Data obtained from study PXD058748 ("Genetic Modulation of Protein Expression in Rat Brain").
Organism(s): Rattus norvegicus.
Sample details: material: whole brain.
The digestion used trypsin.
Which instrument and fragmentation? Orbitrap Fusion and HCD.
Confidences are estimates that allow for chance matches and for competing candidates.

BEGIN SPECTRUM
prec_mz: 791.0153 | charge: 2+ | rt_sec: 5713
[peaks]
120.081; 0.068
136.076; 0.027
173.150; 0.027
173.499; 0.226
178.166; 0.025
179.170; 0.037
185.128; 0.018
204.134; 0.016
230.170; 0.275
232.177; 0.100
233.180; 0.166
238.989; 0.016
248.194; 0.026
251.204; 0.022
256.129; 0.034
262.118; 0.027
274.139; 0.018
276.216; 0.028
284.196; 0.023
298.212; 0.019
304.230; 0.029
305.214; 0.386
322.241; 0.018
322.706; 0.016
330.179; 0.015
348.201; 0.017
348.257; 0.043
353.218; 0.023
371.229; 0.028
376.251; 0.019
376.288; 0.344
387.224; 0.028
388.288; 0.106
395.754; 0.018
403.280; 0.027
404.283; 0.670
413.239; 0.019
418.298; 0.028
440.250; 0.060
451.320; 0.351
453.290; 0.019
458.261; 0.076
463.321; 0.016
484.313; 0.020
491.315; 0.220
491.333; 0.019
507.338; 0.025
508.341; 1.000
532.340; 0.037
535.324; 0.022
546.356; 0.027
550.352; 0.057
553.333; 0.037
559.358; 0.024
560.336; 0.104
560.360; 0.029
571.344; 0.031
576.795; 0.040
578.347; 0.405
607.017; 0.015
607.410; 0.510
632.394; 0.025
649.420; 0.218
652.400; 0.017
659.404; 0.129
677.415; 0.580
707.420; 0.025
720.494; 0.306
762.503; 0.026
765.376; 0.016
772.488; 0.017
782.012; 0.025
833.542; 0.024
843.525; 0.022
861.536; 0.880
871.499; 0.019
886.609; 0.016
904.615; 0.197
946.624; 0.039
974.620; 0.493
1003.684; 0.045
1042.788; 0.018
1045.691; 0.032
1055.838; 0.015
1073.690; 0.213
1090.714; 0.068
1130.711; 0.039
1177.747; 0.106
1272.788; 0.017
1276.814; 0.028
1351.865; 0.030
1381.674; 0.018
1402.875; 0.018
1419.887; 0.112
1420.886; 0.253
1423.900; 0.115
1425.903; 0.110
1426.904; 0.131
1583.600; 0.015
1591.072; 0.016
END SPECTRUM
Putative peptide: (tmtpro)-VSSVLALVGK(tmtpro), 99%
PTMs: a TMTpro tag on the N-terminus and a TMTpro tag on K10 | Elemental formula: C60[13C]14H131N13[15N]4O19 | Precursor mass error: +0.1 ppm | Share of listed intensity explained: 72% | Backbone bonds with an ion: 8 of 9
Ions assigned:
- 185.128: internal-LA
- 256.129: internal-SSV-18
- 274.139: internal-SSV
- 284.196: internal-VLA
- 298.212: internal-LAL
- 305.214: tag ion
- 371.229: internal-SVLA
- 376.288: a1
- 387.224: internal-SSVL
- 404.283: b1
- 451.320: y1
- 463.321: a2
- 491.315: b2
- 508.341: y2
- 550.352: a3
- 560.336: b3-18
- 578.347: b3
- 607.410: y3
- 649.420: a4
- 659.404: b4-18
- 677.415: b4
- 720.494: y4
- 772.488: b5-18
- 782.012: prec-18^2
- 833.542: a6
- 843.525: b6-18
- 861.536: b6
- 904.615: y6
- 946.624: a7
- 974.620: b7
- 1003.684: y7
- 1045.691: a8
- 1073.690: b8
- 1090.714: y8
- 1130.711: b9
- 1177.747: y9